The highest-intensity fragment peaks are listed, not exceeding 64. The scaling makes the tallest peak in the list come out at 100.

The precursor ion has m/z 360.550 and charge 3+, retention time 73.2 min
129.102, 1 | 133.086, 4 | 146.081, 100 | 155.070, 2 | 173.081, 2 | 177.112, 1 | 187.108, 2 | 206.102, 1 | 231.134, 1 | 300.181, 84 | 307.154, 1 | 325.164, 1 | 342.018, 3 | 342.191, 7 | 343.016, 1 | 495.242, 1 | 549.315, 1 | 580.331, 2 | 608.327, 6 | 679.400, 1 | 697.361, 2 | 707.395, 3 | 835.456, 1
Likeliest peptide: RHSNLVQLL [high, 90%]
Calculated monoisotopic mass: 1078.6247 Da; Matched intensity: 6%; Bond coverage: 4 of 8; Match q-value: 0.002; Organism: Homo sapiens
Peaks accounted for:
129.102, 1 = none | 133.086, 4 = none | 146.081, 100 = none | 155.070, 2 = none | 173.081, 2 = none | 177.112, 1 = none | 187.108, 2 = none | 206.102, 1 = none | 231.134, 1 = none | 300.181, 84 = none | 307.154, 1 = none | 325.164, 1 = none | 342.018, 3 = none | 342.191, 7 = none | 343.016, 1 = none | 495.242, 1 = b(4) | 549.315, 1 = none | 580.331, 2 = a(5) | 608.327, 6 = b(5) | 679.400, 1 = a(6) | 697.361, 2 = none | 707.395, 3 = b(6) | 835.456, 1 = b(7)

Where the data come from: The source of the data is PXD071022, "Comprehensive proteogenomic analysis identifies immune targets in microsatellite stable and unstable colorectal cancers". organism=Homo sapiens. Take into account that no protease digestion was applied to these peptides. Tandem mass spectra were obtained on Orbitrap Ascend.